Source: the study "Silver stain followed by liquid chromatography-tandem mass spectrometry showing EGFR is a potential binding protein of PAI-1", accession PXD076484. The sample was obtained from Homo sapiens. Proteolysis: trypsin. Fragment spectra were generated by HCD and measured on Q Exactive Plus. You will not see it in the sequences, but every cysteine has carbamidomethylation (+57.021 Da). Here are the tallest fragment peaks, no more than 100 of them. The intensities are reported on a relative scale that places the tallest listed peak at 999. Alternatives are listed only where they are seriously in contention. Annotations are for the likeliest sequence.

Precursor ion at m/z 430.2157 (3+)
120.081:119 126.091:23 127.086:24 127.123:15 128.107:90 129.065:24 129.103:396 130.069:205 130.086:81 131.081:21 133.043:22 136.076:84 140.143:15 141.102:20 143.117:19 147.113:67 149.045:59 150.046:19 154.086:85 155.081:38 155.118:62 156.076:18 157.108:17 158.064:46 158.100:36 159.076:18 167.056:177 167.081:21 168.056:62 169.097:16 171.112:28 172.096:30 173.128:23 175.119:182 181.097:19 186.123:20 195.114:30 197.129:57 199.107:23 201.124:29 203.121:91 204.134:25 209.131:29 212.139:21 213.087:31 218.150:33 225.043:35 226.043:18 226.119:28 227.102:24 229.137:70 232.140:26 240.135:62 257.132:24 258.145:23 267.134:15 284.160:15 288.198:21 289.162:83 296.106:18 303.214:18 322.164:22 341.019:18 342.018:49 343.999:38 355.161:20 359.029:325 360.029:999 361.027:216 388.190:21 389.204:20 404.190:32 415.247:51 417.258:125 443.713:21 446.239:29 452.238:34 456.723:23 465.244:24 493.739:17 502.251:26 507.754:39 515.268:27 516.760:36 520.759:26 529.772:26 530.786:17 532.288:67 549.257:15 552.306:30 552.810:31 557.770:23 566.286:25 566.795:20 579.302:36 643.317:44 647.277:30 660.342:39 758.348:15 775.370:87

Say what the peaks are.
129.103 (y1-H2O), 130.069 (a1), 417.258 (y4), 775.370 (y7), 130.086 (y1-NH3), 229.137 (a2), 532.288 (y5), 147.113 (y1), 158.064 (b1), 643.317 (y6-NH3), 660.342 (y6), 507.754 (y9-H2O^2), 516.760 (y9^2), 452.238 (y8^2), 209.131 (y4^2), 566.286 (y10^2), 257.132 (b2), 557.770 (y10-NH3^2), 322.164 (y6-NH3^2), 388.190 (y7^2), 303.214 (y2), 758.348 (y7-NH3)

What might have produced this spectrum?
{"(+26.02)-MVEKDQDGGRK": 0.90}

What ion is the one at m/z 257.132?
m/z: 257.132 | Ion: b2 | Description: the first 2 residues (MV), charge 1+

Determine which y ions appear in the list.
y1, y2, y4, y5, y6, y7, y8, y9 and y10.

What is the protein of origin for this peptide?
Small ribosomal subunit protein eS19 (RPS19, P39019), residues 112 to 122.

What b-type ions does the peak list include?
b1 and b2.